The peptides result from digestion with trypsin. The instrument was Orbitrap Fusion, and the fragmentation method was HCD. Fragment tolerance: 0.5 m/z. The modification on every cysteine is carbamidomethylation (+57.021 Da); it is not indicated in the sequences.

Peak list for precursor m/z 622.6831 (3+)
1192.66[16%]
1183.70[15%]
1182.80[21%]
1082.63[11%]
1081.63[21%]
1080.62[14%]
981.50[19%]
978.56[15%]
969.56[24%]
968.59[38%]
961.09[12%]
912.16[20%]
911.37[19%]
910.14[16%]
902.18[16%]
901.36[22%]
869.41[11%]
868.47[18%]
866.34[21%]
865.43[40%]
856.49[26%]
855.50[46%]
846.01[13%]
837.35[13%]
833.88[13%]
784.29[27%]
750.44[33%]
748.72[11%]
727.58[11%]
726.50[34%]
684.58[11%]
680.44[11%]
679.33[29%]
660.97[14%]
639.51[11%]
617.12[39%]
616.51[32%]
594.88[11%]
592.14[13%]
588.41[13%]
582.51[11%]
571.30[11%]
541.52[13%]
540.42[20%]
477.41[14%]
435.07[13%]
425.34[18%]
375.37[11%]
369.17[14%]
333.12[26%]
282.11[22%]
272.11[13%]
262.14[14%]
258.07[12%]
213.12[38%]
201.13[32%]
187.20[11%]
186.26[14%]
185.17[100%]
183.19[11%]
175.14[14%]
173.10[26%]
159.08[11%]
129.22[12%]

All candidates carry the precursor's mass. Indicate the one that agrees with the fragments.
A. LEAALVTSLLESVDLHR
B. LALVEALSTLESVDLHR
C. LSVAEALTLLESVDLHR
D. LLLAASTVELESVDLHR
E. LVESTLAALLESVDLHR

C - LSVAEALTLLESVDLHR. Matched fragment ions of the b and y series: 12 for A, 10 for B, 19 for C, 9 for D and 11 for E.

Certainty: near certain
Peak assignments: 855.50 -> y7, 617.12 -> parent-H2O+++, 213.12 -> y3++, 968.59 -> y8, 726.50 -> y6, 201.13 -> b2, 784.29 -> y14++, 173.10 -> a2, 856.49 -> y7 iso1, 969.56 -> y8 iso1, 1182.80 -> y10, 1081.63 -> y9, 540.42 -> y4, 425.34 -> y3, 1183.70 -> y10 iso1, 175.14 -> y1, 833.88 -> y15++, 592.14 -> y10++, 1082.63 -> y9 iso1, 748.72 -> y13++, 639.51 -> y5, 727.58 -> y6 iso1, 571.30 -> b6, 183.19 -> b2-H2O